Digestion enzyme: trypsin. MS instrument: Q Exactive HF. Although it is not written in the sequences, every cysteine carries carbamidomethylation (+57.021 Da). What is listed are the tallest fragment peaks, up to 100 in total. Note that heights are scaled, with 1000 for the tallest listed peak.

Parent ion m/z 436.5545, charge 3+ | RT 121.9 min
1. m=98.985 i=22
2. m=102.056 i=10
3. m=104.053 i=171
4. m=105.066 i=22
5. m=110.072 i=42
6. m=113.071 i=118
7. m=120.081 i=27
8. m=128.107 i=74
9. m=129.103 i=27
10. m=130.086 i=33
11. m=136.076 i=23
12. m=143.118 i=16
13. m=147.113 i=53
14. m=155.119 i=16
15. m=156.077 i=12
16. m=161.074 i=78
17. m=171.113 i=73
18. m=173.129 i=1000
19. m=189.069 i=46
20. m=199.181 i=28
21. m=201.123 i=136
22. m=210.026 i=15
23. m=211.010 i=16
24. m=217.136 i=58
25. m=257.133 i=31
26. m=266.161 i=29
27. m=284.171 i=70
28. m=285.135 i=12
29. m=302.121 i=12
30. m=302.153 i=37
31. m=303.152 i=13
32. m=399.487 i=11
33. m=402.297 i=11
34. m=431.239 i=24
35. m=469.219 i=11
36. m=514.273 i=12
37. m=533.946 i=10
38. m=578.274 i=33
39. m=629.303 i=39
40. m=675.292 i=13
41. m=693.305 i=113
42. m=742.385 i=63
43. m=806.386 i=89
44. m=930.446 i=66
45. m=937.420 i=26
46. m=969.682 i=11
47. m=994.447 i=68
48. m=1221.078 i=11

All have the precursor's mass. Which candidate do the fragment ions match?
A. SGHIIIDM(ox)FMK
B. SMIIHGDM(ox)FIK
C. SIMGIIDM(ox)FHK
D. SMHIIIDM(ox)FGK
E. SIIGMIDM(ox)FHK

SIIGMIDM(ox)FHK (E). Matched b and y ions stand at 1 for A, 1 for B, 7 for C, 2 for D and 10 for E.

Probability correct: 0.99
Matched peaks: 104.053 is M immonium, 110.072 is H immonium, 120.081 is F immonium, 129.103 is y1-H2O, 130.086 is y1-NH3, 143.118 is internal IG-CO, 147.113 is y1, 161.074 is internal GM-CO, 171.113 is internal IG, 173.129 is a2, 189.069 is internal GM, 201.123 is b2, 266.161 is y2-H2O, 284.171 is y2, 285.135 is internal FH, 302.153 is internal IGM, 431.239 is y3, 469.219 is y7++, 514.273 is y4-CH4SO, 578.274 is y4, 629.303 is y5-CH4SO, 675.292 is y5-H2O, 693.305 is y5, 742.385 is y6-CH4SO, 806.386 is y6, 930.446 is y8-CH4SO, 937.420 is y7, 994.447 is y8